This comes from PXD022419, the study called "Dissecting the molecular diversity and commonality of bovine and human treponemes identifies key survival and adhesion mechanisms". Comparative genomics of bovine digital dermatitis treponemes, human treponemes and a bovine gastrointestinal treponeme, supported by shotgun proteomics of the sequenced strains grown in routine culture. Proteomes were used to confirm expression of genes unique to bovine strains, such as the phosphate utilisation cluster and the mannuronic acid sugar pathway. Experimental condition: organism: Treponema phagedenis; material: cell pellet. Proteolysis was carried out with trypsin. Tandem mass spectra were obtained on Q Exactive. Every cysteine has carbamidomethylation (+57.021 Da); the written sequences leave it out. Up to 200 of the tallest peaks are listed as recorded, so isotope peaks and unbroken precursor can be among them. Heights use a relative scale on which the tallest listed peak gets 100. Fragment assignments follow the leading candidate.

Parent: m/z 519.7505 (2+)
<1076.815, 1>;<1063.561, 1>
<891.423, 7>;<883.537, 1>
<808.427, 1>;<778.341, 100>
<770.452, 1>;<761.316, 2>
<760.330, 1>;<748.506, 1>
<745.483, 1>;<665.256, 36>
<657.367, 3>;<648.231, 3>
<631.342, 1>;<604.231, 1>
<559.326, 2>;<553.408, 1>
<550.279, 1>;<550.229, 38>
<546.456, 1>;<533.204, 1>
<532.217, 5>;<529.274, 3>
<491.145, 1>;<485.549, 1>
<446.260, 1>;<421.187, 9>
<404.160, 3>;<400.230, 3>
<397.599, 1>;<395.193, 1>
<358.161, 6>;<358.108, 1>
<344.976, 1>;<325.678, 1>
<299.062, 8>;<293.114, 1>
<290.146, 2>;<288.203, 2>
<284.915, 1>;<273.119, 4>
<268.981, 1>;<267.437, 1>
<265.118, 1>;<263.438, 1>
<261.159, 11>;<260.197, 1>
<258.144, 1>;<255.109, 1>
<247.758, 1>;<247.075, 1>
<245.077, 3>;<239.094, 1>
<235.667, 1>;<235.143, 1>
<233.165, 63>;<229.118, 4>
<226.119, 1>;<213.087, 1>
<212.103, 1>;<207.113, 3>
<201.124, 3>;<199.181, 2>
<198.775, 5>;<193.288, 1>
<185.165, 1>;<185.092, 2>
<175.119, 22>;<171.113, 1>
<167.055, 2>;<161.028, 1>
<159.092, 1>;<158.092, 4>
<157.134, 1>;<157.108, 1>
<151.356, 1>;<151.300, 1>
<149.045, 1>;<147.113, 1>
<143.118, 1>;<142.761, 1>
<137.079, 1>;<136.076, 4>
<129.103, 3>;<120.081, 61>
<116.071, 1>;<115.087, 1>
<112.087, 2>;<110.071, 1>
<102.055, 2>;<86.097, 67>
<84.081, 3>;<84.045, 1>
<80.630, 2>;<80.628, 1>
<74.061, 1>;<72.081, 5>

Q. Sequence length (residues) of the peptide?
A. 8 amino acid residues.

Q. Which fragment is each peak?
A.
| m/z | ion |
|---|---|
| 175.119 | y1 +R |
| 290.146 | y2 +D |
| 421.187 | y3 +M |
| 550.229 | y4 +E |
| 665.256 | y5 +D |
| 778.341 | y6 +L |
| 891.423 | y7 +I |
| 261.159 | b2 +FI |
| 157.108 | y1-H2O |
| 158.092 | y1-NH3 |
| 273.119 | y2-NH3 |
| 404.160 | y3-NH3 |
| 532.217 | y4-H2O |
| 533.204 | y4-NH3 |
| 648.231 | y5-NH3 |
| 760.330 | y6-H2O |
| 761.316 | y6-NH3 |
| 233.165 | a2 |
| 201.124 | internal LD-CO |
| 229.118 | internal LD |
| 245.077 | internal DE |
| 247.075 | internal MD |
| 358.161 | internal LDE |
| 491.145 | internal DEMD |
| 84.045 | immonium E-H2O |
| 86.097 | immonium L/I |
| 102.055 | immonium E |
| 112.087 | immonium R-NH3 |
| 120.081 | immonium F |

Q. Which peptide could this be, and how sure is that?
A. FILDEMDR, probability 0.99